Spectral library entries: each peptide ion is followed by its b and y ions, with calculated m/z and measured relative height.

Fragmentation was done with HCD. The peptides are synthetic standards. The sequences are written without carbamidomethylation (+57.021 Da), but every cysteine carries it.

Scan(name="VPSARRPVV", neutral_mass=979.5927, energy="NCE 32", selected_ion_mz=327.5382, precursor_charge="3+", x=[118.0863,197.1284,314.2074,334.2036,349.2270,382.7299,392.7430,432.2641,441.2694,470.3085,784.4788], rel_int=[0.268,0.046,0.034,0.016,0.044,0.076,0.363,0.068,1.000,0.034,0.019], ion=["y1","b2","y3","b6²⁺","y6²⁺","b7²⁺","y7²⁺","b8²⁺","y8²⁺","y4","y7"])

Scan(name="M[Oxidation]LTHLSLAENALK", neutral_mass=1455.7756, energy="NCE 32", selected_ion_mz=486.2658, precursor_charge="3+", x=[147.1128,260.1969,261.1267,306.6623,331.2340,350.1783,362.1744,445.2769,499.2333,548.3115,574.3195,598.8353,612.3174,645.3566,655.3774,699.3494,758.4407,812.4335,845.4727,883.4706,958.5568], rel_int=[0.245,0.162,0.036,0.029,0.113,0.039,0.033,0.310,0.190,0.117,0.469,0.089,0.078,1.000,0.037,0.198,0.407,0.074,0.524,0.036,0.151], ion=["y1","y2","b2","b5²⁺","y3","b6²⁺","b3","y4","b4","y10²⁺","y5","y11²⁺","b5","y6","y12²⁺","b6","y7","b7","y8","b8","y9"])

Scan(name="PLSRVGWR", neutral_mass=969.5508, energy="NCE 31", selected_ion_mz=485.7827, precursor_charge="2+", x=[175.1190,211.1441,298.1761,380.7143,418.2197,437.2563,454.2773,517.2881,610.3671,760.4213,796.4464], rel_int=[1.000,0.280,0.040,0.176,0.203,0.225,0.208,0.287,0.061,0.040,0.455], ion=["y1","b2","b3","y6²⁺","y3","y7²⁺","b4","y4","b6","y6","b7"])

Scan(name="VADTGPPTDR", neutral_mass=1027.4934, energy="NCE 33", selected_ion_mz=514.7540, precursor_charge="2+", x=[171.1128,175.1190,286.1397,290.1459,293.1532,321.6639,372.1878,387.1874,391.1936,429.7012,444.2089,465.2198,488.2463,541.2617,585.2991,642.3206,743.3682,858.3952,929.4323], rel_int=[0.538,0.240,0.286,0.025,0.342,0.056,0.038,0.092,0.041,0.008,0.080,0.003,0.242,0.012,1.000,0.954,0.625,0.925,0.373], ion=["b2","y1","b3","y2","y5²⁺","y6²⁺","y7²⁺","b4","y3","y8²⁺","b5","y9²⁺","y4","b6","y5","y6","y7","y8","y9"])

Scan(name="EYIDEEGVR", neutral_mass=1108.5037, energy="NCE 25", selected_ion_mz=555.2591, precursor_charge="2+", x=[175.1190,274.1874,293.1132,295.1506,331.2088,352.6641,406.1973,409.2061,460.2514,490.7378,521.2242,589.2940,650.2668,704.3210,779.3094,817.4050,836.3309,935.3993,980.4683], rel_int=[0.076,0.021,0.261,0.003,0.208,0.012,0.021,0.195,0.234,0.027,0.007,0.274,0.004,1.000,0.002,0.432,0.001,0.001,0.014], ion=["y1","y2","b2","y5²⁺","y3","y6²⁺","b3","y7²⁺","y4","y8²⁺","b4","y5","b5","y6","b6","y7","b7","b8","y8"])

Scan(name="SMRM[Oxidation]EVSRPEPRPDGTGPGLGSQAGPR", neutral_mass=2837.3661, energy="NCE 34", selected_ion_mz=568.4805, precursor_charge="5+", x=[136.5895,165.1002,175.1190,200.6188,219.0798,264.6481,272.1717,308.1641,329.1932,336.6748,375.1809,393.2169,400.2303,470.2540,491.5747,497.2339,528.2889,545.7603,562.2680,581.2751,610.2816,614.9577,615.3209,633.9648,635.3127,666.3158,672.3423,685.3229,697.0226,723.0176,730.0454,736.8585,742.0248,771.0355,785.4265,810.4161,813.7216,842.4479,923.4637,1027.4807], rel_int=[0.008,0.011,0.068,0.007,0.007,0.023,0.059,0.019,0.363,0.004,0.012,0.005,0.542,0.011,0.004,0.037,0.195,0.006,0.116,0.015,0.088,0.015,0.147,0.363,0.028,0.018,0.355,1.000,0.042,0.146,0.015,0.008,0.167,0.052,0.011,0.009,0.008,0.032,0.008,0.007], ion=["y2²⁺","y3²⁺","y1","y4²⁺","b2","y5²⁺","y2","y6²⁺","y3","y7²⁺","b3","y8²⁺","y4","y10²⁺","b12³⁺","b8²⁺","y5","b9²⁺","b14³⁺","b15³⁺","b10²⁺","b16³⁺","y6","b17³⁺","y14²⁺","b18³⁺","y7","b19³⁺","y21³⁺","b20³⁺","y22³⁺","b12²⁺","b21³⁺","b22³⁺","y8","y17²⁺","b23³⁺","y9","y19²⁺","b19²⁺"])

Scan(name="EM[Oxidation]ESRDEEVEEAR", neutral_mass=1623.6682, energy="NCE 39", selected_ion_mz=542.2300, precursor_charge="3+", x=[175.1190,246.1561,277.0853,302.1585,375.1987,382.6476,447.1689,504.2412,566.7651,603.3097,610.2811,649.2610,674.8024,732.3522,748.3201,764.2880,861.3948,893.3306,976.4218,1022.3731], rel_int=[0.454,1.000,0.040,0.009,0.444,0.003,0.005,0.903,0.071,0.495,0.424,0.003,0.484,0.151,0.028,0.011,0.071,0.018,0.110,0.029], ion=["y1","y2","b2","y5²⁺","y3","b6²⁺","b7²⁺","y4","y9²⁺","y5","y10²⁺","b5","y11²⁺","y6","y12²⁺","b6","y7","b7","y8","b8"])

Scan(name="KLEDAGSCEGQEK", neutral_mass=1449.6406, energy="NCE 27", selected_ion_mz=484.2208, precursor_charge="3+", x=[147.1128,242.1863,276.1554,279.1501,307.6609,351.1768,371.2289,375.6580,404.2140,419.1740,447.6847,461.2354,486.2558,524.2242,557.2930,590.2780,614.3144,652.7748,701.3464,750.3087,837.3407,861.3771,894.3622,1047.4412], rel_int=[0.130,0.043,0.102,0.045,0.078,0.104,0.053,0.322,0.041,0.160,0.029,1.000,0.248,0.034,0.216,0.917,0.542,0.058,0.354,0.531,0.072,0.096,0.050,0.032], ion=["y1","b2","y2","b5²⁺","b6²⁺","b7²⁺","b3","y6²⁺","y3","y7²⁺","y8²⁺","y4","b4","b10²⁺","b5","y5","b6","b12²⁺","b7","y6","y7","b8","y8","b10"])

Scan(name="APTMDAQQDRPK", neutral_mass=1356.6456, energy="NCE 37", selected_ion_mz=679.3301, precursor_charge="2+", x=[147.1128,169.0972,244.1656,270.1448,400.2667,515.2936,516.2123,595.2852,643.3522,643.8115,771.4108,842.4479,957.4749,1088.5153,1189.5630], rel_int=[0.150,0.483,0.176,0.436,0.437,0.122,0.136,0.141,0.369,0.267,0.365,0.909,1.000,0.775,0.819], ion=["y1","b2","y2","b3","y3","y4","b5","y10²⁺","y5","y11²⁺","y6","y7","y8","y9","y10"])

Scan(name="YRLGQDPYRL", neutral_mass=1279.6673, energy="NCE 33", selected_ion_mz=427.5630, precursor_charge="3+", x=[132.1019,217.1315,245.6423,274.6632,288.2030,309.6715,320.1717,332.1767,367.1850,433.2558,451.2664,490.2773,548.3191,559.3093,618.3358,663.3461,733.3628,848.4261], rel_int=[0.011,0.003,0.010,0.231,0.066,0.015,0.208,0.007,0.010,0.049,0.334,0.215,1.000,0.012,0.167,0.070,0.147,0.007], ion=["y1","b3²⁺","b4²⁺","y4²⁺","y2","b5²⁺","b2","y5²⁺","b6²⁺","b3","y3","b4","y4","y9²⁺","b5","y5","b6","y7"])

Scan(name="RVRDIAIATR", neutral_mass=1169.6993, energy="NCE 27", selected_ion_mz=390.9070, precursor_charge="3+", x=[175.1190,206.6426,230.6475,256.1768,264.1561,266.1661,276.1666,320.6981,347.2037,356.2166,412.7587,448.2773,458.2722,460.2878,498.8011,507.8064,527.3049,531.3250,644.4090,759.4359], rel_int=[0.233,0.083,0.044,0.012,1.000,0.007,0.056,0.049,0.420,0.114,0.135,0.308,0.013,0.369,0.191,0.258,0.021,0.244,0.386,0.037], ion=["y1","b3²⁺","y4²⁺","b2","b4²⁺","y5²⁺","y2","b5²⁺","y3","b6²⁺","b7²⁺","b8²⁺","y8²⁺","y4","b9²⁺","y9²⁺","b4","y5","y6","y7"])

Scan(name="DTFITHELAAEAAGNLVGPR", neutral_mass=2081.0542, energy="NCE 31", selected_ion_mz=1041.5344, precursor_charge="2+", x=[175.1190,217.0819,272.1717,329.1932,364.1503,477.2344,712.4100,714.3437,715.3409,752.8970,783.4471,803.4208,844.3835,854.4843,877.4414,957.4677,983.5269,984.0209,1028.5048,1054.5640,1099.5419,1125.6011,1238.6852,1367.7278,1504.7866,1605.8344], rel_int=[0.353,0.109,0.120,0.306,0.372,0.115,0.304,0.284,0.282,0.388,0.306,0.247,0.630,0.294,0.208,0.395,0.457,0.163,0.323,0.613,0.171,0.776,1.000,0.568,0.385,0.499], ion=["y1","b2","y2","y3","b3","b4","y7","b14²⁺","b6","y15²⁺","y8","y16²⁺","b7","y9","b17²⁺","b8","y10","y19²⁺","b9","y11","b10","y12","y13","y14","y15","y16"])

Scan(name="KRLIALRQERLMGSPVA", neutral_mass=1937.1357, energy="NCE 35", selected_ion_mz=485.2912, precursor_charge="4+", x=[189.1234,256.1894,285.2033,286.1761,422.2702,426.3005,459.9649,490.3298,503.6451,522.6522,551.6629,554.8511,584.0138,617.0366,632.9017,678.8745,714.3930,783.4747,827.4771,875.5171], rel_int=[0.001,0.001,0.002,0.002,0.005,0.005,0.001,0.001,0.004,0.061,1.000,0.004,0.064,0.100,0.001,0.001,0.002,0.003,0.001,0.002], ion=["y2","b4²⁺","b2","y3","b10³⁺","b7²⁺","b11³⁺","b8²⁺","b12³⁺","b13³⁺","b14³⁺","b9²⁺","b15³⁺","b16³⁺","b10²⁺","y12²⁺","y13²⁺","b13²⁺","y15²⁺","b15²⁺"])